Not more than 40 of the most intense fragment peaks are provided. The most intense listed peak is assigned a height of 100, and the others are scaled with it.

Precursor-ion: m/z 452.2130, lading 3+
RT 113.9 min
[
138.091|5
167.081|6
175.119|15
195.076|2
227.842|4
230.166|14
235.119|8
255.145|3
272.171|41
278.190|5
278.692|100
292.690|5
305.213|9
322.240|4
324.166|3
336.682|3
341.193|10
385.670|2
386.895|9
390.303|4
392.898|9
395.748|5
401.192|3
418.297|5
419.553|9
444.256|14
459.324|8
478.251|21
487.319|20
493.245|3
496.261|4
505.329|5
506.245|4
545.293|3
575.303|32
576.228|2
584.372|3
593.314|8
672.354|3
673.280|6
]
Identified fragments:
175.119 → y1
235.119 → internal-PH
255.145 → y2-NH3
272.171 → y2
305.213 → tag ion
336.682 → y6-H3PO4²⁺
341.193 → y3-H3PO4
385.670 → y6²⁺
390.303 → a1
418.297 → b1
419.553 → parent-H3PO4³⁺
478.251 → y4-H3PO4
487.319 → b2-H3PO4
493.245 → b6-H3PO4²⁺
575.303 → y5-H3PO4
576.228 → y4
584.372 → b3-H3PO4
672.354 → y6-H3PO4
673.280 → y5
Match: (+304.21)-LS(+79.97)PPHS(+79.97)PR
How sure: 99%
Modifications: a TMTpro tag on the N-terminus, phosphorylation on S2 and phosphorylation on S6; Formula: C47[13C]7H90N14[15N]2O20P2; Precursor mass error: +0.3 ppm; Intensity explained: 48%; Bonds covered: 6 of 7; Taxon: Homo sapiens; Order not fixed by the main ion series: H5-S6

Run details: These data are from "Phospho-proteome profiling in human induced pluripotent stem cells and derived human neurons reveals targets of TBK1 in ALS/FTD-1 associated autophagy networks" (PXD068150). This one is from Homo sapiens. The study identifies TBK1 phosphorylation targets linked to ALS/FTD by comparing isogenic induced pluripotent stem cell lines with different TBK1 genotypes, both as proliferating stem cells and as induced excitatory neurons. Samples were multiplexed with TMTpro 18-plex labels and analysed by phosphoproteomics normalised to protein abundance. Cell pellets lysed in guanidine HCl, reduced, alkylated, LysC/trypsin digested, TMTpro 18-plex labelled and pooled; TiO2 phosphopeptide enrichment with flow-through kept; high-pH reversed-phase fractionation; Orbitrap LC-MS/MS with HCD MS2. The sample: method: TMTpro 18-plex, Orbitrap HCD MS2. enzyme=trypsin. Fragmentation: HCD.